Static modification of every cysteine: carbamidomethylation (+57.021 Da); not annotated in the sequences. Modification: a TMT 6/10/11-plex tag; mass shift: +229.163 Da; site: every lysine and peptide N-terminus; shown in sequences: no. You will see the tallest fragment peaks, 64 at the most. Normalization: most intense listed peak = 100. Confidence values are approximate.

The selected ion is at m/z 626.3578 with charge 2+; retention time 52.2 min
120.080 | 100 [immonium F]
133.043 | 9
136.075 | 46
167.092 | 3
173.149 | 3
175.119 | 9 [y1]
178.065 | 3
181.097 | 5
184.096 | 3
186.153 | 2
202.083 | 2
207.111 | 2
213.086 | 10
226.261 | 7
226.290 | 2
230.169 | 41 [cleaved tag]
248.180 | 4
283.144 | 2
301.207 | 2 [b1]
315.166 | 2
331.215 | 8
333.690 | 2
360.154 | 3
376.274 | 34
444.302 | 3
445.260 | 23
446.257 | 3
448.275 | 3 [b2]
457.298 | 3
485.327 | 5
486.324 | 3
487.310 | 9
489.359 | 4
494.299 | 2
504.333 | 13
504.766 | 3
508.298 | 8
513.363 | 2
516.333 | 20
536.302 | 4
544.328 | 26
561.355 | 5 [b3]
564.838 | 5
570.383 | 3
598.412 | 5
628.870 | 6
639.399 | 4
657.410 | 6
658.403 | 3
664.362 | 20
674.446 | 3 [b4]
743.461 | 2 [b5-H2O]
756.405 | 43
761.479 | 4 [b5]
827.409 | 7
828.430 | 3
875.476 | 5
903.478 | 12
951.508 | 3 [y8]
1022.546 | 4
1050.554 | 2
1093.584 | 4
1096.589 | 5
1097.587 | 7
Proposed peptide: AFLLSMANR - 98%
PTMs: only the fixed ones; Formula: C53[13C]4H95N14[15N]O14S; Error: +0.2 ppm; Matched intensity: 29%; Cleavages seen: 6 of 8; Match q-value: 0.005; Organism: Homo sapiens; Measured neutral mass: 1250.701 Da

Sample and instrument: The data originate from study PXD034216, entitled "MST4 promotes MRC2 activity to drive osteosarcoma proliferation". The biological source of the sample is Homo sapiens. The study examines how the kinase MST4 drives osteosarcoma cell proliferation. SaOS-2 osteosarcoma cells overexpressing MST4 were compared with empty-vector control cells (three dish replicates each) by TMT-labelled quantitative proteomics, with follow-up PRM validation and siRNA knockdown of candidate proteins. Experimental condition: strain: SaOS-2; material: osteosarcoma cells; tmt mix: MST4 overexpression and empty vector control, three replicates each. Digested with trypsin. The instrument was Orbitrap Fusion, and the fragmentation method was HCD.